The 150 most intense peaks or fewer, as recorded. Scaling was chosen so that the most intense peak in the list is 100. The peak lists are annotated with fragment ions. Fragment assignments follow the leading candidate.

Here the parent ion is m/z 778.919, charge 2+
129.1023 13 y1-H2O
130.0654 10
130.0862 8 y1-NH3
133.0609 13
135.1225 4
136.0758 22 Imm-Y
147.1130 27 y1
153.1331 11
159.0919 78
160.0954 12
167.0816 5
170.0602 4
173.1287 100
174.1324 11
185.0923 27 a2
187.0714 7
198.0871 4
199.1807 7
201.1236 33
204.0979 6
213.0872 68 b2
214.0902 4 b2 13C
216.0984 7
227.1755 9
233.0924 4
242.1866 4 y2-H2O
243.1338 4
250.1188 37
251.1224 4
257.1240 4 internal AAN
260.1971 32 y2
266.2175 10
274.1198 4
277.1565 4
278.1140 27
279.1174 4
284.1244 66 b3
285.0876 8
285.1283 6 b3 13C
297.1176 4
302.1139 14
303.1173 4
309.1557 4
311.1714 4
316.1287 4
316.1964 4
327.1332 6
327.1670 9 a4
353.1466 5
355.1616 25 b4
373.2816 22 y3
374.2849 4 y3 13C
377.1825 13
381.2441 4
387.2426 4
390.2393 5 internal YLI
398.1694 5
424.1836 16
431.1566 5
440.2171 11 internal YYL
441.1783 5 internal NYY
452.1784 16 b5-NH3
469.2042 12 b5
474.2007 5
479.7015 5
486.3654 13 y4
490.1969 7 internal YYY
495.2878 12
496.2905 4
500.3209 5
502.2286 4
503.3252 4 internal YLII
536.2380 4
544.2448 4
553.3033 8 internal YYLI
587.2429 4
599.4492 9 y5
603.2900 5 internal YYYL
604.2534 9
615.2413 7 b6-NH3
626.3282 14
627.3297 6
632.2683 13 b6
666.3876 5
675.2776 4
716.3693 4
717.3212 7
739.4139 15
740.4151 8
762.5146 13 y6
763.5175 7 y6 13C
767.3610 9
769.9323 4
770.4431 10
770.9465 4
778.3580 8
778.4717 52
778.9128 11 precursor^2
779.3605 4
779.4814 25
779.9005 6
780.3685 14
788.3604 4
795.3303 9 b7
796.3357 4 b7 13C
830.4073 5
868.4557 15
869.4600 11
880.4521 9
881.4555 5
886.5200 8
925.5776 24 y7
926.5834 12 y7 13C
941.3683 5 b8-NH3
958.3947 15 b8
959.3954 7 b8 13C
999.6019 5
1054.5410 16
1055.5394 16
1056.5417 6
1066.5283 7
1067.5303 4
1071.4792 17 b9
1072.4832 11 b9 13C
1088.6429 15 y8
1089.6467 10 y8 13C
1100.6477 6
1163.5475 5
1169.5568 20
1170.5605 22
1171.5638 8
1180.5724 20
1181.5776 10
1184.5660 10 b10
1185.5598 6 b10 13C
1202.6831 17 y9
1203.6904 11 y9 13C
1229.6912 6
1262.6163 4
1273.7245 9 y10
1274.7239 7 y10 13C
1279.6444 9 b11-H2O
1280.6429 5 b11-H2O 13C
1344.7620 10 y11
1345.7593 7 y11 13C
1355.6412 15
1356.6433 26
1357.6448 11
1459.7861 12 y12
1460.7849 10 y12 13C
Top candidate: PDAANYYYLIILK
ID confidence: 0.99
Also possible: none close
Theoretical neutral mass: 1555.8286 Da; Intensity explained: 41%; Bond coverage: 12 of 12; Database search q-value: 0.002; Taxon: Homo sapiens

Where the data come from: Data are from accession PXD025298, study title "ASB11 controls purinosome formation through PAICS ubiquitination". This sample is of Homo sapiens origin. Conditions of this sample: material: kidney cells; treatment: proteasome inhibitor MG132; dose: 1 mM; time: 16 hours; medium: SILAC DMEM with 10% dialyzed fetal bovine serum; extract: K-ε-GG ubiquitin remnant peptide enrichment; method: SILAC (heavy Arg10/Lys6 vs light), Orbitrap Elite; silac mix: ASB11 overexpression (heavy) vs empty vector (light). The protease used was trypsin. Precursor fragmentation: HCD.